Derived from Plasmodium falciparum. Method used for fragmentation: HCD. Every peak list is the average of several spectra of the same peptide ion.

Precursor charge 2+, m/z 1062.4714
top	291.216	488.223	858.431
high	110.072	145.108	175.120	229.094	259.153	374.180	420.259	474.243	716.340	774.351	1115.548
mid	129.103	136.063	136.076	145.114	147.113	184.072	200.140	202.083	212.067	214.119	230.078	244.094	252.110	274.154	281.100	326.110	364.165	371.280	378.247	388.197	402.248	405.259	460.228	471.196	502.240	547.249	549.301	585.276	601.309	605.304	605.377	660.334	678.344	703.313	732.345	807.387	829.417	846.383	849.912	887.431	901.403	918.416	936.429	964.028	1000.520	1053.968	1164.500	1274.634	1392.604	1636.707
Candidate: (itraq4)-NDNPFNNNNEEEEEK(itraq4)
Confidence in the match: almost certain
Monoisotopic mass: 2122.9283 Da
Interpreted peaks:
ion	m/z
y1	291.216
y2	420.259
y3	549.301
y4	678.344
y5	807.387
y6	936.429
y10	1392.604
b1	259.153
b2	374.180
b3	488.223
b4	585.276
b5	732.345
b6	846.383
y2-H2O	402.248
y4-H2O	660.334
y6-H2O	918.416
b3-NH3	471.196
a3	460.228
precursor-NH3^2	1053.968
cleaved tag	145.108